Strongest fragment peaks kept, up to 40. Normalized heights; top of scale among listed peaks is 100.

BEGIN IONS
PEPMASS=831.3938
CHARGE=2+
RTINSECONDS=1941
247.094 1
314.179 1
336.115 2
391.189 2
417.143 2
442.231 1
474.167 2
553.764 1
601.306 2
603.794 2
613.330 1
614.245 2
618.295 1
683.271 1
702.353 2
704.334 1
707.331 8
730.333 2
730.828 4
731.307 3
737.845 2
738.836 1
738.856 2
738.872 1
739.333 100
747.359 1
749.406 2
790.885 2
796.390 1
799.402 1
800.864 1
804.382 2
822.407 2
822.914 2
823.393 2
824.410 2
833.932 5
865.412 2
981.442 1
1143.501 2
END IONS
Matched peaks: no assignments
Proposed peptide: none found
Observed mass: 1660.773 Da

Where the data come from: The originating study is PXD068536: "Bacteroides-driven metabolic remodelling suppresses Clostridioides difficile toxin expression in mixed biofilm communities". Organism: Phocaeicola dorei CL02T00C15. The sample: strain: CL02T00C15; medium: SAB+ broth. Cleaved with trypsin. Acquisition was done on timsTOF Pro.